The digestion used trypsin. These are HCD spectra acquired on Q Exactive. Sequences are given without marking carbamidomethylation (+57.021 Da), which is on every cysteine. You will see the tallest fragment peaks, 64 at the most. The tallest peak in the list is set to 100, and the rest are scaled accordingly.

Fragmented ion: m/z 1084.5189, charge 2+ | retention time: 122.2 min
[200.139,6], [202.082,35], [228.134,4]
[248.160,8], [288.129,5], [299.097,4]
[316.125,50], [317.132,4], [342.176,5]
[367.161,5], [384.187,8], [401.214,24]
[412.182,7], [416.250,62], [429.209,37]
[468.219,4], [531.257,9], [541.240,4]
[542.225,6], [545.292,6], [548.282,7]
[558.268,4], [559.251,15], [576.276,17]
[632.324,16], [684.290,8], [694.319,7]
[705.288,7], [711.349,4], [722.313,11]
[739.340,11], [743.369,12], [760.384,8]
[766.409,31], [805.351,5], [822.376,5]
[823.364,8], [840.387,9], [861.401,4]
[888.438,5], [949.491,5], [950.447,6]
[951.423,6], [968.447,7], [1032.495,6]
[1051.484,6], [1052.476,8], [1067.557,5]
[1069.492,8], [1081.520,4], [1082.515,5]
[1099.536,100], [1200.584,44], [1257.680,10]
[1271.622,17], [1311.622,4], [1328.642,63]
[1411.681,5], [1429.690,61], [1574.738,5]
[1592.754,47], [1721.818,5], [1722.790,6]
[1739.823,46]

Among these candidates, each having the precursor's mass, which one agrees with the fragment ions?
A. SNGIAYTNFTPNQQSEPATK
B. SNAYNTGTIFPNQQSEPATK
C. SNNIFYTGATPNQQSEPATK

SNNIFYTGATPNQQSEPATK, listed as C. Matched b and y fragment ions: 11 for A, 9 for B and 21 for C.

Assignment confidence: 99%
Assigned peaks: internal NI-CO 200.139, b2 202.082, internal NI 228.134, y2 248.160, a3 288.129, b3-NH3 299.097, b3 316.125, internal NNI 342.176, internal ATPN 384.187, a4 401.214, b4-NH3 412.182, y4 416.250, b4 429.209, internal PNQQ 468.219, y5 545.292, a5 548.282, b5-H2O 558.268, b5-NH3 559.251, b5 576.276, y6 632.324, internal PNQQSE 684.290, a6 711.349, b6-NH3 722.313, b6 739.340, y7 760.384, b7-H2O 822.376, b7-NH3 823.364, b7 840.387, y16-H2O++ 861.401, y8 888.438, b9-NH3 951.423, b9 968.447, y19-NH3++ 1032.495, b10-H2O 1051.484, b10-NH3 1052.476, b10 1069.492, y10-H2O 1081.520, y10-NH3 1082.515, y10 1099.536, y11 1200.584, y12 1271.622, y13-NH3 1311.622, y13 1328.642, y14-H2O 1411.681, y14 1429.690, y15-H2O 1574.738, y15 1592.754, y16-H2O 1721.818, y16-NH3 1722.790, y16 1739.823